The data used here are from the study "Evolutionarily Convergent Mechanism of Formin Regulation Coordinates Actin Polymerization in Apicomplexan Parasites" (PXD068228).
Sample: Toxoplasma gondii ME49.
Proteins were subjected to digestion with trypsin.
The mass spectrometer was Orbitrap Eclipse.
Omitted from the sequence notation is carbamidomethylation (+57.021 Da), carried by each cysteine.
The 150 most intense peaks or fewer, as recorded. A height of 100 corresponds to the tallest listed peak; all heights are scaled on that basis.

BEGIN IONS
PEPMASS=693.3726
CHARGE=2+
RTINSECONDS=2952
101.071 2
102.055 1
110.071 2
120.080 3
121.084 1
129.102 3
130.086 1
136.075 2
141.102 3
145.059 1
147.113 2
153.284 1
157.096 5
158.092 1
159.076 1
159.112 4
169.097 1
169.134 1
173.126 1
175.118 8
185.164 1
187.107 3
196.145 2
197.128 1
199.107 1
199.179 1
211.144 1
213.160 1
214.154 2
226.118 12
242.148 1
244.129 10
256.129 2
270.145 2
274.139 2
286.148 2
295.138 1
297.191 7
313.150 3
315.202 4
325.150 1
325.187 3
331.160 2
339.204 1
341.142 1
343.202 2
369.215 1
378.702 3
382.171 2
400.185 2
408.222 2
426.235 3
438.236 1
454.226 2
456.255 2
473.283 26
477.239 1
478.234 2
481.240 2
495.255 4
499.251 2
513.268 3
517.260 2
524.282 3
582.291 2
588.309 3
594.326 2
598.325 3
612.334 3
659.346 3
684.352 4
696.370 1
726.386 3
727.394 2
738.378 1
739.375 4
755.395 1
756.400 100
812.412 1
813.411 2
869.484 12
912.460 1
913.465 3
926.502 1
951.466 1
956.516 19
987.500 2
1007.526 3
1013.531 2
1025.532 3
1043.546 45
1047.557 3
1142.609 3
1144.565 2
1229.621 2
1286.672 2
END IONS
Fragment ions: 101.071 [immonium Q]; 129.102 [a2]; 141.102 [internal PA-28]; 145.059 [internal GS]; 157.096 [b2]; 158.092 [y1-17]; 159.112 [internal SV-28]; 169.097 [internal PA]; 175.118 [y1]; 187.107 [internal SV]; 211.144 [internal LP]; 214.154 [internal LQ-28]; 226.118 [b3-18]; 242.148 [internal LQ]; 244.129 [b3]; 256.129 [internal SVS-18]; 274.139 [internal SVS]; 286.148 [y2-17]; 325.187 [b4-18]; 331.160 [internal GSVS]; 341.142 [internal PADG]; 369.215 [internal SLPA]; 378.702 [y7(2+)]; 426.235 [y8-18(2+)]; 454.226 [internal PADGL]; 456.255 [y4-17]; 473.283 [y4]; 499.251 [b6-18]; 513.268 [y10-18(2+)]; 517.260 [b6]; 582.291 [internal PADGLQ]; 588.309 [y5]; 612.334 [b7-18]; 659.346 [y6]; 739.375 [y7-17]; 756.400 [y7]; 869.484 [y8]; 913.465 [b10]; 956.516 [y9]; 1025.532 [y10-18]; 1043.546 [y10]; 1142.609 [y11]; 1286.672 [y13]
Match: VGSVSSLPADGLQR, almost certain
Modified residues: none | Formula: C58H100N18O21 | Theoretical neutral mass: 1384.7310 Da | Matched intensity: 75% | Bond coverage: 11 of 13 | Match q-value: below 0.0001 | Organism: Toxoplasma gondii | Observed mass: 1384.731 Da